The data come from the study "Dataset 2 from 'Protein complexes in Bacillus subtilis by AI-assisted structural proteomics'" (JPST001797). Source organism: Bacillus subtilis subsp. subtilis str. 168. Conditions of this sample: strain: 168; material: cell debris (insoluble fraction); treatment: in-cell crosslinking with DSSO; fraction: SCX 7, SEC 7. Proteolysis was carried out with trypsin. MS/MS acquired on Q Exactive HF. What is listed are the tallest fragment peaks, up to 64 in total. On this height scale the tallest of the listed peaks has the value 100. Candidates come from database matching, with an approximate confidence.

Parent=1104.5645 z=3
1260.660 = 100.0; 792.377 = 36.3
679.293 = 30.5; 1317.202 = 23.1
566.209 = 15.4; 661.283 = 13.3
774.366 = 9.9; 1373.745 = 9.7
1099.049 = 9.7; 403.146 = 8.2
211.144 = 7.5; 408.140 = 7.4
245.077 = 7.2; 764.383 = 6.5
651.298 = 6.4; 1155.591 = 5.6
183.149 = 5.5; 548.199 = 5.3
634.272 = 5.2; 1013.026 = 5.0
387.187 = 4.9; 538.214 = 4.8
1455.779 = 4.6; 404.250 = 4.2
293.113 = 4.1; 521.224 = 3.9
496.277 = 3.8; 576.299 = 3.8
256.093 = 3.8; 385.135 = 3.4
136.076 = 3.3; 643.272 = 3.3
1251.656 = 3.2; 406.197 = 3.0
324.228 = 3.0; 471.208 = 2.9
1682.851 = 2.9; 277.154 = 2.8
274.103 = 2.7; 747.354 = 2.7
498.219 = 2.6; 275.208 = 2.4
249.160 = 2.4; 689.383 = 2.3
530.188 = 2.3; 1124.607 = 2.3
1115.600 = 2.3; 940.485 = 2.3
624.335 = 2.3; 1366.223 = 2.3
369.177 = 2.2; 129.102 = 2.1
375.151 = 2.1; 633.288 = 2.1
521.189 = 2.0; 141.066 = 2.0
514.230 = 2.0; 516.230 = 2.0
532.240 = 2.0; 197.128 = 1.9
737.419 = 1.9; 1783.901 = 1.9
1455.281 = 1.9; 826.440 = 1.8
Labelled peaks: 275.21 = y2, 404.25 = y3, 576.30 = y5, 689.38 = y6, 826.44 = y7, 940.49 = y8, 1124.61 = y10, 1682.85 = y16, 1783.90 = y17, 1013.03 = y20²⁺, 1099.05 = y22²⁺, 1155.59 = y23²⁺, 1260.66 = y25²⁺, 1317.20 = y26²⁺, 1373.75 = y27²⁺, 1455.28 = y28²⁺, 274.10 = b3, 403.15 = b4, 566.21 = b5, 679.29 = b6, 792.38 = b7, 1115.60 = b10, 129.10 = y1-H2O, 1251.66 = y25-H2O²⁺, 141.07 = b2-H2O, 256.09 = b3-H2O, 385.14 = b4-H2O, 548.20 = b5-H2O, 661.28 = b6-H2O, 774.37 = b7-H2O, 375.15 = a4, 538.21 = a5, 651.30 = a6, 764.38 = a7, 183.15 = internal-IP-CO, 211.14 = internal-IP, 245.08 = internal-DE, 249.16 = internal-YI-CO, 277.15 = internal-YI, 293.11 = internal-EY, 324.23 = internal-IIP, 406.20 = internal-EYI, 408.14 = internal-DEY, 496.28 = internal-PIIGD, 521.22 = internal-DEYI, 136.08 = Y immonium, 1455.78 = y28²⁺ isotope
Putative peptide: GTDEYIIPIIGDGALTGGMALEALNHIGDEKK - 99%
PTMs: none
Molecular formula: C145H235N37O49S
Calculated monoisotopic mass: 3310.6755 Da
Mass error: -1.2 ppm
Bond coverage: 17 of 31
From protein: 1-deoxy-D-xylulose-5-phosphate synthase (dxs, P54523)
Residues: 133-164